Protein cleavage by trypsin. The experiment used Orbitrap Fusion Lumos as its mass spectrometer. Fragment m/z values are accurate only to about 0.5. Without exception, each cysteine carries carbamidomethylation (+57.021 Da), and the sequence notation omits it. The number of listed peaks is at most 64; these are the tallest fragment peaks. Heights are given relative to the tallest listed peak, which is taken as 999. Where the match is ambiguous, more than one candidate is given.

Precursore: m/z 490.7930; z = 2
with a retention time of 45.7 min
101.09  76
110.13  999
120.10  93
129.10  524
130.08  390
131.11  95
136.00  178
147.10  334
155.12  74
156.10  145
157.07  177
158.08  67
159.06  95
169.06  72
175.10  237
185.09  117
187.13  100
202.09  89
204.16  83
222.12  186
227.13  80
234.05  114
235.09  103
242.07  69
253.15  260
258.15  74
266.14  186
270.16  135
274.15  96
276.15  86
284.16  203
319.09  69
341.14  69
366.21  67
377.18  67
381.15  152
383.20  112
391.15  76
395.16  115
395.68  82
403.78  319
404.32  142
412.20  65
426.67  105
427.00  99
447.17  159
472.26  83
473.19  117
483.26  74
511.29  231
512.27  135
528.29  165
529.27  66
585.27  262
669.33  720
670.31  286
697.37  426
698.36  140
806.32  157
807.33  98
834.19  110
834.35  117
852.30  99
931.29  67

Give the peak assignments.
147.10 = y1, 284.16 = y2, 270.16 = b2, 383.20 = b3, 511.29 = b5, 697.37 = b6, 834.35 = b7, 129.10 = y1-H2O, 266.14 = y2-H2O, 253.15 = b2-NH3, 366.21 = b3-NH3, 242.07 = a2, 483.26 = a5, 110.13 = Imm-H, 159.06 = Imm-W, 698.36 = b6 isotope

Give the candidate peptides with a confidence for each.
#1 LRLAGWHK, near certain